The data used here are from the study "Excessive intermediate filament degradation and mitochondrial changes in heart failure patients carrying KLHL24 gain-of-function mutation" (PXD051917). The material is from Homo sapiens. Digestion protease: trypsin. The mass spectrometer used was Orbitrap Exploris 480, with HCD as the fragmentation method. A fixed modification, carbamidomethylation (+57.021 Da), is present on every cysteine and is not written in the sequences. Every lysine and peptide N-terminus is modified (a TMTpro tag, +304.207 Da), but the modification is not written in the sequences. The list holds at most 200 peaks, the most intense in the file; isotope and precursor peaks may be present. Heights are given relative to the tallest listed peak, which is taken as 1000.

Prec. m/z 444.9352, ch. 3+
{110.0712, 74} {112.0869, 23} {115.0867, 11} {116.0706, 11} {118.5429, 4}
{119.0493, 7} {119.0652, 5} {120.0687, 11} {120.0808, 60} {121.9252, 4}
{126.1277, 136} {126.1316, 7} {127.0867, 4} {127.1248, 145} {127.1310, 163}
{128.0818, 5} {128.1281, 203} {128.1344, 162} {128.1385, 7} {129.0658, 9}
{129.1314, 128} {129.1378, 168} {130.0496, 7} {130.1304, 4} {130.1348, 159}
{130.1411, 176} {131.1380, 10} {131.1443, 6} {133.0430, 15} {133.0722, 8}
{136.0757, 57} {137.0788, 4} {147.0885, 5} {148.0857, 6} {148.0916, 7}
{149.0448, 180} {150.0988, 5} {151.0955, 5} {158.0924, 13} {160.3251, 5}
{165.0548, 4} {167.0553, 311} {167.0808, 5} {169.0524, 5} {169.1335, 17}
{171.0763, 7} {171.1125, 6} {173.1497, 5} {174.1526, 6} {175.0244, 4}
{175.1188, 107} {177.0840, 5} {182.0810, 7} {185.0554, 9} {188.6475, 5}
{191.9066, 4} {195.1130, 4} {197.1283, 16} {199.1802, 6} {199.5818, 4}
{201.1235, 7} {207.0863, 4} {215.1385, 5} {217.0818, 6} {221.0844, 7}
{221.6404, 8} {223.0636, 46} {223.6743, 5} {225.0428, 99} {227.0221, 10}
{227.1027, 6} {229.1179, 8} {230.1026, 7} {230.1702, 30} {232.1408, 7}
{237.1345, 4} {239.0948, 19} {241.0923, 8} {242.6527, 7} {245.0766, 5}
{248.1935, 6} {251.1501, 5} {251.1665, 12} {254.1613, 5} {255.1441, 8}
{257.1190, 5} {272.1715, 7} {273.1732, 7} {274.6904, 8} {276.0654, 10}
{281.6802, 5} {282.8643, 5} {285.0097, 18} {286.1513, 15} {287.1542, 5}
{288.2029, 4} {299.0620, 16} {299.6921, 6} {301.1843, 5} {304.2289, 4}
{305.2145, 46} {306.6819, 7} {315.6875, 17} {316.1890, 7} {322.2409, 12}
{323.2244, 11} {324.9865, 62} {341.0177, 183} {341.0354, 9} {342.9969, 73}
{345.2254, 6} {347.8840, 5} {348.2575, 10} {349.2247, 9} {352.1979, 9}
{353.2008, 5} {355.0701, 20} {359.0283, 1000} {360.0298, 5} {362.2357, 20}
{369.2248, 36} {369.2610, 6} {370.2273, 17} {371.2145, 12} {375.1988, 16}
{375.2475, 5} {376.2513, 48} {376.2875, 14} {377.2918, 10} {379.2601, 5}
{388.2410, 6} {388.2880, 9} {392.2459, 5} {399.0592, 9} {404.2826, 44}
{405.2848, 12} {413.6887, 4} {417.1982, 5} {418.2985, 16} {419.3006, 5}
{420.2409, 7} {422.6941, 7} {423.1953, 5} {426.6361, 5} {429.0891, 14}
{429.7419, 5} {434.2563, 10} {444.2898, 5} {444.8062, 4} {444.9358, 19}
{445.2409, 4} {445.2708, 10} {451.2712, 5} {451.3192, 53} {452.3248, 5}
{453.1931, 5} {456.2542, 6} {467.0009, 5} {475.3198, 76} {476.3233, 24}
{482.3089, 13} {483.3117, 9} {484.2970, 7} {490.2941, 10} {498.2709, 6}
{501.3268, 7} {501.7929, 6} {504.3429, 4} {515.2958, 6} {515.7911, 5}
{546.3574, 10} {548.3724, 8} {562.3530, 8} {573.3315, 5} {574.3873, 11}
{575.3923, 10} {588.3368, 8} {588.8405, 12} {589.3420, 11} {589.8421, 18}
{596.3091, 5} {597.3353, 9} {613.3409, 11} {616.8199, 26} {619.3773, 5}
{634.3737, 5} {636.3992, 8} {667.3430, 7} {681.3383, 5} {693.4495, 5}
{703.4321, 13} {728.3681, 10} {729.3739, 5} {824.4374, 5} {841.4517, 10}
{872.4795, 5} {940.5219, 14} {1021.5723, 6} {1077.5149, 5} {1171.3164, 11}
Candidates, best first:
- AVLDELGRR - 90%
Modified residues: only the fixed ones
Formula: C51[13C]7H102N16[15N]2O17
Error: -0.6 ppm
Intensity explained: 37%
Taxon: Homo sapiens
Observed mass: 1331.784 Da
Order not fixed by the main ion series: L3-D4, G7-R8
Fragment matches:
mz,ion
112.09,R-NH3 immonium
126.13,tag reporter
126.13,tag reporter
127.12,tag reporter
127.13,tag reporter
128.13,tag reporter
128.13,tag reporter
128.14,tag reporter
129.13,tag reporter
129.14,tag reporter
130.13,tag reporter
130.13,tag reporter
130.14,tag reporter
131.14,tag reporter
131.14,tag reporter
158.09,y1-NH3
175.12,y1
242.65,y4-NH3^2
251.17,y4^2
305.21,whole tag
306.68,y5-H2O^2
315.69,y5^2
316.19,y5^2+i
348.26,a1
371.21,y3-NH3
376.25,b1
388.24,y3
429.74,y7^2
444.94,precursor^3
445.27,precursor^3+i
475.32,b2
476.32,b2+i
483.31,y4-H2O
484.30,y4-NH3
501.33,y4
613.34,y5-NH3
703.43,b4
728.37,y6-NH3
729.37,y6-NH3+i
841.45,y7-NH3
940.52,y8-NH3